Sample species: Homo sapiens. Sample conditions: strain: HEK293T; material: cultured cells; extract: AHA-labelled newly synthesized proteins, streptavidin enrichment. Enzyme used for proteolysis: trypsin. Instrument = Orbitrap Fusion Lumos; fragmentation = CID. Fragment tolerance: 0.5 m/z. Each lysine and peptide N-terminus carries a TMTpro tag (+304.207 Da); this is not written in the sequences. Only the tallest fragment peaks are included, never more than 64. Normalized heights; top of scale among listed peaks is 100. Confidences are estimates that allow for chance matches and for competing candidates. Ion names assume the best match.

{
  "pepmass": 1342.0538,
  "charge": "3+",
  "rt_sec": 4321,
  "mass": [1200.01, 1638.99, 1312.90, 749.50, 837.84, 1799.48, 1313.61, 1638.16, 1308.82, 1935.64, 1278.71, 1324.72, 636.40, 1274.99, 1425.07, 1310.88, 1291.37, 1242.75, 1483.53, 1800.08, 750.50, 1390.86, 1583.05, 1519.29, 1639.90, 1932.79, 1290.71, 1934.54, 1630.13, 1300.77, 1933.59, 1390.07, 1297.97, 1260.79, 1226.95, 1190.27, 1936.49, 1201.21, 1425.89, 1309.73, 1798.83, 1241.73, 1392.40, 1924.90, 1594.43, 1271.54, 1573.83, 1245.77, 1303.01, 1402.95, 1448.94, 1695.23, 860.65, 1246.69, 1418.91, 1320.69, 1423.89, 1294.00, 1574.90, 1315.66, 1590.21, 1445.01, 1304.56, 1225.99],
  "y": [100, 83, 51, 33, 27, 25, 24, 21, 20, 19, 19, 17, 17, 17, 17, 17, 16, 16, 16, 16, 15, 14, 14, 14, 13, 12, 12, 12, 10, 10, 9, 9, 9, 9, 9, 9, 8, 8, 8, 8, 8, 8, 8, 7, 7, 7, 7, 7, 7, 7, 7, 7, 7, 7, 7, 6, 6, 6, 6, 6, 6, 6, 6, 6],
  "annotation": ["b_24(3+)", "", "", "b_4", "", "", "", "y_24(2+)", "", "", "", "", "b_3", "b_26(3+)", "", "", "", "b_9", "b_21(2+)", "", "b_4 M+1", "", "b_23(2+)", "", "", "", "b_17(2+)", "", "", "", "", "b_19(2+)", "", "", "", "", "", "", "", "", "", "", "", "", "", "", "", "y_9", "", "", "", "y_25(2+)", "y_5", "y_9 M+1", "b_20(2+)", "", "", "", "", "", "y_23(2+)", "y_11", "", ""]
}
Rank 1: TVMIPGPQ[Deamidated]LKPEEEYEEAQGEAQKPQLA - low, 45%; TVMIPGPQLKPEEEYEEAQ[Deamidated]GEAQKPQLA - very low, 10%
Too few site-determining ions to place the modification firmly.
Observed mass: 4023.140 Da